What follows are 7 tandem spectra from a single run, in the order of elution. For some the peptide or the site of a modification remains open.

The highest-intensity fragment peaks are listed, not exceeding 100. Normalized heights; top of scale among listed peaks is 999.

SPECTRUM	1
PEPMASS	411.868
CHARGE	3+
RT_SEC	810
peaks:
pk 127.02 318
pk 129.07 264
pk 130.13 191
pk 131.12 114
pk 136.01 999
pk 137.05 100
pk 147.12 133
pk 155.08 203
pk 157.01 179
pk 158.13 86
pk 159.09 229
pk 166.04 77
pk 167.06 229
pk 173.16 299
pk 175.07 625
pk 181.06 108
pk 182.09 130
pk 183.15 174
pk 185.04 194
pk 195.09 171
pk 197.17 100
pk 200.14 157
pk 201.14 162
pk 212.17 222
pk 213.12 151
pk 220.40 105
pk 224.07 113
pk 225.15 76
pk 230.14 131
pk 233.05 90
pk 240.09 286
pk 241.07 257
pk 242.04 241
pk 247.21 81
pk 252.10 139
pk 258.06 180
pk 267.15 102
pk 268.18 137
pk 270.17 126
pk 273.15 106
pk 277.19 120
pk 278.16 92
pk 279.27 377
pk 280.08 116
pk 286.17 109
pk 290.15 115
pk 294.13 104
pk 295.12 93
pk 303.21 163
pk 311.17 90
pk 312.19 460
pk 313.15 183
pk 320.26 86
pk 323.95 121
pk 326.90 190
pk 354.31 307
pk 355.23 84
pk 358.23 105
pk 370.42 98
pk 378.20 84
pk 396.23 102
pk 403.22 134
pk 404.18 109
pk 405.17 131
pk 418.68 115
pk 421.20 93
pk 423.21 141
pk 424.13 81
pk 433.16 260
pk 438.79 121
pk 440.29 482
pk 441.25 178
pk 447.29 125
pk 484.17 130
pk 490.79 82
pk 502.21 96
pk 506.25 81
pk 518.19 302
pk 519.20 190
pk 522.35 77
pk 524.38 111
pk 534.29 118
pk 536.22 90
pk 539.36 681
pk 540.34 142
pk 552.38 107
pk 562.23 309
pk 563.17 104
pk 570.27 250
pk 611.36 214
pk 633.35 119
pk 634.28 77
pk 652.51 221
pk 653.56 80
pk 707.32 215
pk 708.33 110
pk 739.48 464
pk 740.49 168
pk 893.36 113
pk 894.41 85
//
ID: not identified
Precursor neutral mass: 1232.582 Da

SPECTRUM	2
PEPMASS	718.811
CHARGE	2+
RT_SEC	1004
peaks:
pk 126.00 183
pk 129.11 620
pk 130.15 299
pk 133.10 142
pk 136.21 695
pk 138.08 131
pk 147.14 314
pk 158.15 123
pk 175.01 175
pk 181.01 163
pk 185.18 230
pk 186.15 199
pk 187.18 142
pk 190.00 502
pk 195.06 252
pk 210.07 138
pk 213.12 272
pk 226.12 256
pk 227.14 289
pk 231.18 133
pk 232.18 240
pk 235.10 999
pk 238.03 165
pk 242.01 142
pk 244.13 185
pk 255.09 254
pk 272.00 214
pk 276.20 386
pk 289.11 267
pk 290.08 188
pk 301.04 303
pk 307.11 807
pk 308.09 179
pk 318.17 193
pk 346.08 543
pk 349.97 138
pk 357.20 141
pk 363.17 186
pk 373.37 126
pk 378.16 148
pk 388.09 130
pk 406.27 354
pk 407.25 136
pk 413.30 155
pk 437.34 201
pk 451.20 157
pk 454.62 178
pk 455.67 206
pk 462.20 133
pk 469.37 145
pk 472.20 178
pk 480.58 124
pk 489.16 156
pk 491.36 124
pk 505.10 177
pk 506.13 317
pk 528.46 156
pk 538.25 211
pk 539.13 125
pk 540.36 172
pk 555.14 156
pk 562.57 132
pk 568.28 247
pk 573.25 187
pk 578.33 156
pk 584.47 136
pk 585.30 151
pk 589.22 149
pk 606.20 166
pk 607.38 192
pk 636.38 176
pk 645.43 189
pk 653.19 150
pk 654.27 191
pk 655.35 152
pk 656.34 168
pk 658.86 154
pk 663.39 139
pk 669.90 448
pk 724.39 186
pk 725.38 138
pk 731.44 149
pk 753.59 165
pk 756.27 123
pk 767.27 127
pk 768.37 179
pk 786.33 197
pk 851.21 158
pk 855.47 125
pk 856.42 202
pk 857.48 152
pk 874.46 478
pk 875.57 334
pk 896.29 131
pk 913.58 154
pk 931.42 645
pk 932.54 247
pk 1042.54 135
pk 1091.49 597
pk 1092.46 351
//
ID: unassigned
Precursor neutral mass: 1435.607 Da

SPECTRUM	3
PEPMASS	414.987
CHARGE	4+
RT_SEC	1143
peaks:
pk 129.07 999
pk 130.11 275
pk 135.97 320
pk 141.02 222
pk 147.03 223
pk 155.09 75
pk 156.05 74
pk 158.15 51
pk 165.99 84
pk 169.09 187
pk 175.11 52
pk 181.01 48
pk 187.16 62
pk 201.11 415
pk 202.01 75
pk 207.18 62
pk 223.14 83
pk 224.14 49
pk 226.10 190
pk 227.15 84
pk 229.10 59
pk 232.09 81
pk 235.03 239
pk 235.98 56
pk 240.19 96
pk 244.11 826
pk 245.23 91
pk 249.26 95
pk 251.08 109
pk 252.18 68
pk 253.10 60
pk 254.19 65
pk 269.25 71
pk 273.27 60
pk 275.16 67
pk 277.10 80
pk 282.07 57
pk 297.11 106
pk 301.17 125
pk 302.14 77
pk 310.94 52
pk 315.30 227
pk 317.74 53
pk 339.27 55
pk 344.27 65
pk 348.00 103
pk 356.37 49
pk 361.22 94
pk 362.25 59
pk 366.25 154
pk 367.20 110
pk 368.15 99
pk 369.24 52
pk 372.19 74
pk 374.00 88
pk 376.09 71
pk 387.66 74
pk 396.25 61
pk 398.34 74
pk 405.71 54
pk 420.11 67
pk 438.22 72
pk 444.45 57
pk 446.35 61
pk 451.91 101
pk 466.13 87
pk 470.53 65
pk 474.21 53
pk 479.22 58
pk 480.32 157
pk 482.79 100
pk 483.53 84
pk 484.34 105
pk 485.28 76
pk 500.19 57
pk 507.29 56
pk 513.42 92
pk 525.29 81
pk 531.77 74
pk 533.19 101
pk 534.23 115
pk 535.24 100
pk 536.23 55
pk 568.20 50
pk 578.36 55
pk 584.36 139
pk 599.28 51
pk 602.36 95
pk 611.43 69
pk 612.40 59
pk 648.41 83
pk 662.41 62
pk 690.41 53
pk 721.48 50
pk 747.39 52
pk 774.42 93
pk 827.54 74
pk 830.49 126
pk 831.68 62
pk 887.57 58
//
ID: DIKPAAPHHYLVAPK
Confidence in the match: 0.98
Elemental formula: C78H121N21O19
Theoretical neutral mass: 1655.9148 Da
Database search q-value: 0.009
From protein: Adenosine 5'-monophosphoramidase HINT3 (HINT3, A0A8D0JUM2)
Precursor neutral mass: 1655.919 Da
Order not fixed by the main ion series: D1-I2, K3-P4, A6-P7, Y10-V12
Fragment matches: y1-H2O 129.07, immonium Y 135.97, y1 147.03, a2 201.11, y2-H2O 226.10, b2 229.10, y2 244.11, y3-H2O 297.11, y3 315.30, y8²⁺ 482.79, b9²⁺ 484.34, b5 525.29, y11²⁺ 602.36, y6 690.41, y7 827.54, b8 830.49, b8 13C 831.68

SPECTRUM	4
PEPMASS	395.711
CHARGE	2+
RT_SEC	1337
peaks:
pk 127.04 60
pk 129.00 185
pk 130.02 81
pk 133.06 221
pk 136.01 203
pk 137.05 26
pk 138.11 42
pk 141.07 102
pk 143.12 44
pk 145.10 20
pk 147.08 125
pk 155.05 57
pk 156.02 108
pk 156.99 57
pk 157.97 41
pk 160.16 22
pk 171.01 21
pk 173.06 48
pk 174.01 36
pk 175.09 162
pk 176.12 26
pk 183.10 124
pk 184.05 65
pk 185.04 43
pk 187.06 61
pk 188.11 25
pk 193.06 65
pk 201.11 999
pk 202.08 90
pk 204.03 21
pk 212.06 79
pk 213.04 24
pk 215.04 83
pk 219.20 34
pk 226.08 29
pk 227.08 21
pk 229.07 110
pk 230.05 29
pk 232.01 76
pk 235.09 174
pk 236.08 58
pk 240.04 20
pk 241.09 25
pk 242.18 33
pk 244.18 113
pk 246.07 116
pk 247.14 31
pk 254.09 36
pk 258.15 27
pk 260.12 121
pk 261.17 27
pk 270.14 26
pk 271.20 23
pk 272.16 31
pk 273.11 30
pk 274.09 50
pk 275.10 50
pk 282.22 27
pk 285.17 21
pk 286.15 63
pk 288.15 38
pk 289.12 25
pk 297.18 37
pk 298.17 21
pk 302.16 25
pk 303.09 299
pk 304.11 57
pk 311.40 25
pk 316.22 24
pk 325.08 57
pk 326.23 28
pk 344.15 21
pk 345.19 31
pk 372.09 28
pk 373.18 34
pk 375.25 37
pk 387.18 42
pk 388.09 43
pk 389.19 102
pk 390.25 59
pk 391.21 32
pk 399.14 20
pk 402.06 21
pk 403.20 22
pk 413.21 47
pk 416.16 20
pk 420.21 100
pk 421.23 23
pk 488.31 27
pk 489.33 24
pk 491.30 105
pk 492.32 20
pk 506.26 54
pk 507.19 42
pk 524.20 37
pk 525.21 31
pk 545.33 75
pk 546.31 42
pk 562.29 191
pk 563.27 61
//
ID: not identified
Precursor neutral mass: 789.407 Da

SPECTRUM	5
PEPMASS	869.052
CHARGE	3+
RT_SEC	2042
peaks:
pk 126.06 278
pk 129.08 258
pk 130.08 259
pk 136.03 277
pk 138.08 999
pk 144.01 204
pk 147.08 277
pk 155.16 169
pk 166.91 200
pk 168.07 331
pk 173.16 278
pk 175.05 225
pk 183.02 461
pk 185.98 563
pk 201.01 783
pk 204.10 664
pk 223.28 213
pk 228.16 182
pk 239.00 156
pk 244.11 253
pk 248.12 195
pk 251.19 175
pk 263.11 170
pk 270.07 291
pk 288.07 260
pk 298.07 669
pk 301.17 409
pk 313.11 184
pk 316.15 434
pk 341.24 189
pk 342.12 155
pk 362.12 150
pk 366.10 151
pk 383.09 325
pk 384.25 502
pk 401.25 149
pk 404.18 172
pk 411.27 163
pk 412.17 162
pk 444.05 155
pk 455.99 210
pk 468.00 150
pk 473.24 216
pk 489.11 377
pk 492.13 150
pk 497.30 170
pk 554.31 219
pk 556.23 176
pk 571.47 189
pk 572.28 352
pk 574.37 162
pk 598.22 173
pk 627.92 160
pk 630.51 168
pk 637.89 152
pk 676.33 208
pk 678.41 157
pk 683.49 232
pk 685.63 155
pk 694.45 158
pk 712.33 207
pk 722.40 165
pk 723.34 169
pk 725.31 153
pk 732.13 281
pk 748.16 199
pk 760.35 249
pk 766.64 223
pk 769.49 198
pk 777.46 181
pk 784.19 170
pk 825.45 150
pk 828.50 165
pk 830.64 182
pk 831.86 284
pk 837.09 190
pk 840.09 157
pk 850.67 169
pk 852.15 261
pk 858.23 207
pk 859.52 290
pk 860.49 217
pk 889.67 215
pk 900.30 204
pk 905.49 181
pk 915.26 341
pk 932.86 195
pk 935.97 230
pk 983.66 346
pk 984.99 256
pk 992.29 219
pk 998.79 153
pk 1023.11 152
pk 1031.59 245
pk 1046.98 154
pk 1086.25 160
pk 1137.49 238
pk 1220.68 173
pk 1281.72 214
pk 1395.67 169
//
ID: no reliable match
Precursor neutral mass: 2604.134 Da

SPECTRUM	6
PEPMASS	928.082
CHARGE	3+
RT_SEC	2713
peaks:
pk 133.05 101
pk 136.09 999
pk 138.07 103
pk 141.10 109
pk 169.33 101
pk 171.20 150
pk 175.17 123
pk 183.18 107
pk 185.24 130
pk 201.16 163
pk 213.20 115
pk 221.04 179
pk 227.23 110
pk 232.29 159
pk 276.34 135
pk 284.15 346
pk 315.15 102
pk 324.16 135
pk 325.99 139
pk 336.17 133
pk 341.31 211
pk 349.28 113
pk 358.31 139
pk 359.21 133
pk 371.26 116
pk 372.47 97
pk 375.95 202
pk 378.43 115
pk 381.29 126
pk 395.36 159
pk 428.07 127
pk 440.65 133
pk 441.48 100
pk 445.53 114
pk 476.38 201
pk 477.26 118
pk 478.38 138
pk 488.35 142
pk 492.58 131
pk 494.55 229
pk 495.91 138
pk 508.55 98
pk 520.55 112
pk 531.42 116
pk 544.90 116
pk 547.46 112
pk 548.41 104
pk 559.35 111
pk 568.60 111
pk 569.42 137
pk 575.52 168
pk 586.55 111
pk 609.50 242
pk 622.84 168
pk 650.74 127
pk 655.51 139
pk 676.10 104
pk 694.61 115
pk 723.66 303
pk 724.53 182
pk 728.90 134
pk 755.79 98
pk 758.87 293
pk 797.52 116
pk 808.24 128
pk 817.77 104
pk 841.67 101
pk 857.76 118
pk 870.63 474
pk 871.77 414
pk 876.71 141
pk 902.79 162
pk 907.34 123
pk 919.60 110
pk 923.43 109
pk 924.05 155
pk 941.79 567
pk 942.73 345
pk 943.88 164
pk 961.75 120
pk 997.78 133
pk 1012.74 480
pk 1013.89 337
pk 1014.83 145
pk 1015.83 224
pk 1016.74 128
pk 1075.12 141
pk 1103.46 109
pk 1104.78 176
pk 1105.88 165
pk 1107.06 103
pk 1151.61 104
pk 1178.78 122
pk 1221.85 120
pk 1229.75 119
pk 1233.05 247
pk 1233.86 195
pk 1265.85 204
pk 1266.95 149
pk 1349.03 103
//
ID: none found
Precursor neutral mass: 2781.224 Da

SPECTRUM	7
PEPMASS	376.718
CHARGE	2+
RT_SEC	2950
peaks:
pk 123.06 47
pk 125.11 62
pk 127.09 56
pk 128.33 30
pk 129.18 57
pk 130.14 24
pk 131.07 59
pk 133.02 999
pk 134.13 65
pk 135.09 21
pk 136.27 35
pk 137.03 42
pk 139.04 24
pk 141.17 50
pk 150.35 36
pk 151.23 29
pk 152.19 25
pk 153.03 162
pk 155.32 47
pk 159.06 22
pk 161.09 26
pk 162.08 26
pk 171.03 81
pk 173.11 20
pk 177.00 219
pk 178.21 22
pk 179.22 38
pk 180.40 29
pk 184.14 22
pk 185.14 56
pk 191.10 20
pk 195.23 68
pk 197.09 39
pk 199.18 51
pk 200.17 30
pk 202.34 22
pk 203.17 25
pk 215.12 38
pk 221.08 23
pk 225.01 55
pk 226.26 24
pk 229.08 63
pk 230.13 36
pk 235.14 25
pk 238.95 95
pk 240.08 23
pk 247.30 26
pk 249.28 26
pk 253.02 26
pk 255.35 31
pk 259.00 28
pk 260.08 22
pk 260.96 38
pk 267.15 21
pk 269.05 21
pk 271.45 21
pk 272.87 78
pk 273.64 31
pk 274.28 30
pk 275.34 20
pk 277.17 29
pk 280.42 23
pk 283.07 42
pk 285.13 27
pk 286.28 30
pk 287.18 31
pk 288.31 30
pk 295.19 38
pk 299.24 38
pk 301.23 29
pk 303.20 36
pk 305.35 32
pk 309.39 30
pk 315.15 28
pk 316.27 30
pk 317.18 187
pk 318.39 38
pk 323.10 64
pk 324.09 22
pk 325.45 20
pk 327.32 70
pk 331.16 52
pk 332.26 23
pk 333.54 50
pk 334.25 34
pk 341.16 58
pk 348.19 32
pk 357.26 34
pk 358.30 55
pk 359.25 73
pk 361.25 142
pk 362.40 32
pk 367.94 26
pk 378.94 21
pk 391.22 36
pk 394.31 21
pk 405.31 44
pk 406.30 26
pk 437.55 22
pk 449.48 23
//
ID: no peptide assigned
Precursor neutral mass: 751.421 Da

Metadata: Species sampled: Sus scrofa domesticus. Extracellular vesicles isolated from seminal plasma by differential ultracentrifugation and 0.22 µm filtration; lysed in 8 M urea, reduced, alkylated, trypsin-digested by FASP; C18 nano-LC with 12-step separation on Orbitrap Fusion, data-dependent MS/MS. Experimental condition: strain: Yorkshire; material: seminal plasma extracellular vesicles; extract: ultracentrifugation-isolated vesicles, urea lysis, FASP trypsin digest. Digestion enzyme: trypsin. Instrument: Orbitrap Fusion; fragmentation: HCD. Expect fragment mass errors of up to 0.5 m/z.